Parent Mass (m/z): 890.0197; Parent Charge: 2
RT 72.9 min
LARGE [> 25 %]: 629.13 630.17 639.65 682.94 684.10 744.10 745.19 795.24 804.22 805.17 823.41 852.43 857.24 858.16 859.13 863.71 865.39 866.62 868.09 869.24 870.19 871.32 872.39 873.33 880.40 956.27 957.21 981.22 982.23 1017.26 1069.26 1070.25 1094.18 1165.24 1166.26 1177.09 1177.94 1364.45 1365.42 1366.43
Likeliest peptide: IDSVPVVLVIDPVTGQK
Assignment confidence: fairly high
Modifications: none; Chemical formula: C81H139N19O25; Matched intensity: 40%; Bond coverage: 6 of 16; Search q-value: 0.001; Precursor neutral mass: 1778.025 Da; Order taken from the database: I1-V4, P5-V7, P12-K17
Fragment annotation: {"744.10": "y7+", "1364.45": "y13+", "857.24": "y8+", "1365.42": "y13+ isotope", "682.94": "y13++", "956.27": "y9+", "629.13": "y6+", "1069.26": "y10+", "745.19": "y7+ isotope", "1070.25": "y10+ isotope", "957.21": "y9+ isotope", "823.41": "b8+"}

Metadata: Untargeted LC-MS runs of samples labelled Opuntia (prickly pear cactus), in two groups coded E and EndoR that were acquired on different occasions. Protease: trypsin. Spectra were acquired by CID fragmentation. The fragment scans are low resolution (about ±0.5 m/z).